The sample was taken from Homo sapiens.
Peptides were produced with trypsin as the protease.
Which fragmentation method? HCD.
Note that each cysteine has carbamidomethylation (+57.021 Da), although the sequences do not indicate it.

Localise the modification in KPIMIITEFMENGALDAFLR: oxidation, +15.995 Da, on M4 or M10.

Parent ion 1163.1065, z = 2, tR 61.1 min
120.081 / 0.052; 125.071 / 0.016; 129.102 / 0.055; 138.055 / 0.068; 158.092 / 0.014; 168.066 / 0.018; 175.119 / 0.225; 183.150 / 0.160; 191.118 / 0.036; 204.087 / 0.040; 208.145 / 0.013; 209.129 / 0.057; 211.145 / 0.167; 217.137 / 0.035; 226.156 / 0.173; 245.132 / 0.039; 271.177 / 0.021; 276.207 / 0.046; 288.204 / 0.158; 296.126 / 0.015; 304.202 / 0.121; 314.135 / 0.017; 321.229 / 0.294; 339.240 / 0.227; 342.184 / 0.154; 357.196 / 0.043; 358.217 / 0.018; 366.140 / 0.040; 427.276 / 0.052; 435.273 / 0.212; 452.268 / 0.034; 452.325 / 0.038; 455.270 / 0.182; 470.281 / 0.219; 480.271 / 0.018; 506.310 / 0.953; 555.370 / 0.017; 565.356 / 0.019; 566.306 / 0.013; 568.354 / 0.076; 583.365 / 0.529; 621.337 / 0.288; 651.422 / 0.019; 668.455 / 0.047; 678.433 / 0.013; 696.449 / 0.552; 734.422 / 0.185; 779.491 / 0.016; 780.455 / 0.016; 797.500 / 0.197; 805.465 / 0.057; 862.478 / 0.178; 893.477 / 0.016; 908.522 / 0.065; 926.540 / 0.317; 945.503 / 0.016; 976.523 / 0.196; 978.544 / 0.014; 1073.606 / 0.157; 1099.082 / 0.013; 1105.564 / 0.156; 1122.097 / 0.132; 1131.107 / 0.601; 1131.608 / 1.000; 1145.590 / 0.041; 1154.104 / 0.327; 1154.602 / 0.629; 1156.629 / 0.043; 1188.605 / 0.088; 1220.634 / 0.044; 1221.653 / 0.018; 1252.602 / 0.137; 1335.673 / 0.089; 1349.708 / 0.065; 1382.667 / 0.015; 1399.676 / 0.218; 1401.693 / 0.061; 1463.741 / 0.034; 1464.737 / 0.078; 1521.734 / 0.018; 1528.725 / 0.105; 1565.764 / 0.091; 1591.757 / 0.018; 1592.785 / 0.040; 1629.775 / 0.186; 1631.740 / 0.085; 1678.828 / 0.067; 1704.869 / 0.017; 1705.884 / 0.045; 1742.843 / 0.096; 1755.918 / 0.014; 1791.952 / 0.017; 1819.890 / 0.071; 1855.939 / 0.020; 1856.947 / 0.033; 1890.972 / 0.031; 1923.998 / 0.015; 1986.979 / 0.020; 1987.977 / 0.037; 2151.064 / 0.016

Modification at M10 explains b5+ at 583.365, b6+ at 696.449 and b8+ at 926.540; modification at M4 does not. With the modification at M10, the peptide reads KPIMIITEFM[Oxidation]ENGALDAFLR.

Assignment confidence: near certain
Marked peaks:
120.081 → imm F
158.092 → y1-NH3+
175.119 → y1+
183.150 → PI-CO internal
208.145 → b2-H2O+
209.129 → b2-NH3+
211.145 → PI internal
217.137 → IM-CO internal
226.156 → b2+
245.132 → IM internal
271.177 → y2-NH3+
288.204 → y2+
321.229 → b3-H2O+
339.240 → b3+
342.184 → PIM internal
358.217 → IMI internal
435.273 → y3+
452.268 → b4-H2O+
455.270 → PIMI internal
470.281 → b4+
506.310 → y4+
555.370 → a5+
565.356 → b5-H2O+
568.354 → PIMII internal
583.365 → b5+
621.337 → y5+
668.455 → a6+
678.433 → b6-H2O+
696.449 → b6+
734.422 → y6+
779.491 → b7-H2O+
797.500 → b7+
805.465 → y7+
862.478 → y8+
908.522 → b8-H2O+
926.540 → b8+
976.523 → y9+
1073.606 → b9+
1105.564 → y10+
1131.107 → prec-CH4SO++
1131.608 → prec-CH4SO++ isotope
1154.104 → prec-H2O++
1154.602 → prec-NH3++
1188.605 → y11-CH4SO+
1220.634 → b10+
1252.602 → y11+
1335.673 → y12-CH4SO+
1349.708 → b11+
1399.676 → y12+
1463.741 → b12+
1528.725 → y13+
1565.764 → y14-CH4SO+
1629.775 → y14+
1704.869 → b15+
1742.843 → y15+
1819.890 → b16+
1855.939 → y16+
1856.947 → y16+ isotope
1986.979 → y17+
1987.977 → y17+ isotope
2151.064 → b19+